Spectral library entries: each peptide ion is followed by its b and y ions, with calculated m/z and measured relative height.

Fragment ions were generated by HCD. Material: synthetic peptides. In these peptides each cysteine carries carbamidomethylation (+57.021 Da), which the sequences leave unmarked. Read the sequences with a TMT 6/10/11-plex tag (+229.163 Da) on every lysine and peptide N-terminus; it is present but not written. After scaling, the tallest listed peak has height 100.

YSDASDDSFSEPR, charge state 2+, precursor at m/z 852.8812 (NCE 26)
(175.12;4) y_1
(272.17;100) y_2
(393.23;18) b_1
(401.21;2) y_3
(480.27;6) b_2
(488.25;2) y_4
(595.29;58) b_3
(635.31;2) y_5
(666.33;6) b_4
(722.35;65) y_6
(753.36;4) b_5
(837.37;32) y_7
(868.39;33) b_6
(983.42;57) b_7
(1039.43;5) y_9
(1070.45;4) b_8
(1110.47;42) y_10
(1217.52;4) b_9
(1225.50;4) y_11
(1304.55;4) b_10
(1312.53;14) y_12
(1433.59;56) b_11
(1530.64;2) b_12

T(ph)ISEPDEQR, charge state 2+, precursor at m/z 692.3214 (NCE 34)
(175.12;45) y_1
(303.18;97) y_2
(411.18;35) b_1
(432.22;100) y_3
(524.27;6) b_2
(547.25;3) y_4
(611.30;3) b_3
(740.34;24) b_4
(773.34;10) y_6
(860.37;30) y_7
(952.42;15) b_6
(973.46;28) y_8
(1081.47;6) b_7

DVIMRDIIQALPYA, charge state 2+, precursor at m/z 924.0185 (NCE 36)
(253.12;30) y_2
(345.20;16) b_1
(350.17;51) y_3
(444.27;17) b_2
(463.26;6) y_4
(536.80;8) b_7++
(557.35;8) b_3
(593.35;9) b_8++
(657.38;100) b_9++
(688.39;6) b_4
(692.89;85) b_10++
(749.44;37) b_11++
(959.52;10) b_6
(1072.60;4) b_7
(1185.69;7) b_8
(1313.74;6) b_9
(1384.78;16) b_10
(1497.87;8) b_11